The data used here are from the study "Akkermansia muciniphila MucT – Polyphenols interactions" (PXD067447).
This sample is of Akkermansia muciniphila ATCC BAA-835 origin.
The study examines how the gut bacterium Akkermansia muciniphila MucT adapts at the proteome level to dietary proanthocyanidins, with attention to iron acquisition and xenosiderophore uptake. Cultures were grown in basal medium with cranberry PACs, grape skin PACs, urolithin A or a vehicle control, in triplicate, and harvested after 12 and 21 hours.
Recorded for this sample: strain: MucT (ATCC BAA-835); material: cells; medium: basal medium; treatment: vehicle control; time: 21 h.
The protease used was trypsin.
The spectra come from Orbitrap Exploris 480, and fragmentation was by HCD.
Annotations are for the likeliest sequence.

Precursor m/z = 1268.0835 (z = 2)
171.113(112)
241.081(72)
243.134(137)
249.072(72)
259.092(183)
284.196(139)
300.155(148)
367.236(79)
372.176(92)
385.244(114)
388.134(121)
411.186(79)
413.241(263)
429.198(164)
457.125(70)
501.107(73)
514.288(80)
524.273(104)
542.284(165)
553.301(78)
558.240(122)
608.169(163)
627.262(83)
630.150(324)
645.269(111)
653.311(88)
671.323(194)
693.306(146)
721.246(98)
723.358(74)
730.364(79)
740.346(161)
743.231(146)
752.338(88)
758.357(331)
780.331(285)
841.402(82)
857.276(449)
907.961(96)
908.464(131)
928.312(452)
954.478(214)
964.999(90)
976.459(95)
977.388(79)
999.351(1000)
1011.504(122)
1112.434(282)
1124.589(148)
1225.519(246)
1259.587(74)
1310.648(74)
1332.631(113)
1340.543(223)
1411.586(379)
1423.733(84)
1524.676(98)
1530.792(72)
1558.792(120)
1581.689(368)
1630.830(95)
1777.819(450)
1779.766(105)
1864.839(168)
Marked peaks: none
What it could be: unassigned
Neutral mass: 2534.152 Da